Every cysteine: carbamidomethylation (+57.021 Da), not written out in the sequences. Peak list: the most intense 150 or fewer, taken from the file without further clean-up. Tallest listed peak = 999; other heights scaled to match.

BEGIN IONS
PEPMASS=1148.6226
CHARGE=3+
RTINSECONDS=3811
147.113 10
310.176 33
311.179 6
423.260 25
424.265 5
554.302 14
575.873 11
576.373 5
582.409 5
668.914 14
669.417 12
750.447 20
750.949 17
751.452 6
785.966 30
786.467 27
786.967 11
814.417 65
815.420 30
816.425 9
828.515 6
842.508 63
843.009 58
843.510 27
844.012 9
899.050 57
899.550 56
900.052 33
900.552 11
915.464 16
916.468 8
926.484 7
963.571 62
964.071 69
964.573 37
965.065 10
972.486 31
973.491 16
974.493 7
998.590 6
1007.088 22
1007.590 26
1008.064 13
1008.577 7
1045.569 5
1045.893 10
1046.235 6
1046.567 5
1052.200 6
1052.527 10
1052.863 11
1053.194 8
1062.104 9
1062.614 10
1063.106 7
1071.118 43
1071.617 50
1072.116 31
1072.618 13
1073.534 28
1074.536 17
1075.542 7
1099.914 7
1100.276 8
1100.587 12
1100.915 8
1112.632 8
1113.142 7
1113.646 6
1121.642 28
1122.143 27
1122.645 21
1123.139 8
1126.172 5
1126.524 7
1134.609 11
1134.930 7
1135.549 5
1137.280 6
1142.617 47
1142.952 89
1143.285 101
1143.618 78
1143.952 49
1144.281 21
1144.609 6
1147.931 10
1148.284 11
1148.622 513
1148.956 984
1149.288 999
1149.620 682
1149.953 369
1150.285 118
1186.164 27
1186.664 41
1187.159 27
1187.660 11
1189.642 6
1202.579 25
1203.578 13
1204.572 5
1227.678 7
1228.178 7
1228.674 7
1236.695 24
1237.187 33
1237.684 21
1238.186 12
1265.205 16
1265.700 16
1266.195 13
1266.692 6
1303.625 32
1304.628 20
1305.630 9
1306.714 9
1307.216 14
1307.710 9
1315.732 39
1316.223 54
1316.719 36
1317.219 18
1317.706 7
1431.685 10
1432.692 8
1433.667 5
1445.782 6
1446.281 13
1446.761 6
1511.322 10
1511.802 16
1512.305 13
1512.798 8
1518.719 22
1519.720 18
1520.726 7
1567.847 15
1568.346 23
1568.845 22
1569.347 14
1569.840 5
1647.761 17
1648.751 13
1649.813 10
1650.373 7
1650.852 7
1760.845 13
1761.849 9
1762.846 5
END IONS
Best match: VRKVVKAQQLWYAIIESQTETGTPYMLYK (high, 99%)
Calculated mass: 3442.8323 Da
Error: +4.0 ppm
Intensity explained: 86%
Cleavages seen: 19 of 28
Source protein: Ribonucleoside-diphosphate reductase large subunit (RRM1, P23921)
Position in protein: 380-408
Organism: Homo sapiens
Neutral mass: 3442.846 Da
Annotated peaks: precursor(3+) iso2 1149.288, precursor(3+) iso1 1148.956, precursor(3+) iso3 1149.620, precursor(3+) 1148.622, precursor-H2O(3+) iso2 1143.285, precursor-H2O(3+) iso1 1142.952, precursor-H2O(3+) iso3 1143.618, b16(2+) iso1 964.071, y6 814.417, b14(2+) 842.508, b16(2+) 963.571, b14(2+) iso1 843.009, b15(2+) 899.050, b15(2+) iso1 899.550, b23(2+) iso1 1316.223, b18(2+) iso1 1071.617, precursor-H2O(3+) 1142.617, b18(2+) 1071.118, b20(2+) iso1 1186.664, b23(2+) 1315.732, b16(2+) iso2 964.573, b23(2+) iso2 1316.719, b15(2+) iso2 900.052, y2 310.176, b21(2+) iso1 1237.187, y11 1303.625, b18(2+) iso2 1072.116, y8 972.486, y6 iso1 815.420, b13(2+) 785.966, b19(2+) 1121.642, y9 1073.534, b19(2+) iso1 1122.143, b14(2+) iso2 843.510, b20(2+) 1186.164, b13(2+) iso1 786.467, b20(2+) iso2 1187.159, b17(2+) iso1 1007.590, y3 423.260, y10 1202.579, b21(2+) 1236.695, b27(2+) iso1 1568.346, y13 1518.719, b17(2+) 1007.088, b27(2+) iso2 1568.845, b21(2+) iso2 1237.684, b19(2+) iso2 1122.645, y11 iso1 1304.628, b12(2+) 750.447, b23(2+) iso3 1317.219, y13 iso1 1519.720, y9 iso1 1074.536, y14 1647.761, b12(2+) iso1 750.949, b22(2+) iso1 1265.700, y8 iso1 973.491, y7 915.464, b22(2+) 1265.205, b27(2+) 1567.847, b27(2+) iso3 1569.347, b11(2+) 668.914, b23-H2O(2+) iso1 1307.216, y4 554.302, b22(2+) iso2 1266.195, y10 iso1 1203.578, b18(2+) iso3 1072.618, b25(2+) iso1 1446.281, y15 1760.845, y14 iso1 1648.751, b11(2+) iso1 669.417, b21(2+) iso3 1238.186, b20(2+) iso3 1187.660, b15(2+) iso3 900.552, b10(2+) 575.873, b13(2+) iso2 786.967, y12 1431.685, b18-H2O(2+) iso1 1062.614, y1 147.113, b23-H2O(2+) 1306.714, y11 iso2 1305.630, b23-H2O(2+) iso2 1307.710, b14(2+) iso3 844.012, b18-H2O(2+) 1062.104, y15 iso1 1761.849, y6 iso2 816.425, y7 iso1 916.468, y12 iso1 1432.692, b19-H2O(2+) 1112.632, b19(2+) iso3 1123.139, b19-H2O(2+) iso1 1113.142, b21-H2O(2+) iso1 1228.178, y13 iso2 1520.726, y9 iso2 1075.542, b21-H2O(2+) iso2 1228.674, y8 iso2 974.493, b21-H2O(2+) 1227.678, b12(2+) iso2 751.452, b19-H2O(2+) iso2 1113.646, b22(2+) iso3 1266.692, y2 iso1 311.179, b25(2+) 1445.782, y10 iso2 1204.572, b5 582.409, b10(2+) iso1 576.373, y15 iso2 1762.846, y3 iso1 424.265

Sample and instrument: The origin of the sample is Homo sapiens. The digestion used trypsin. Fragmentation mode: HCD.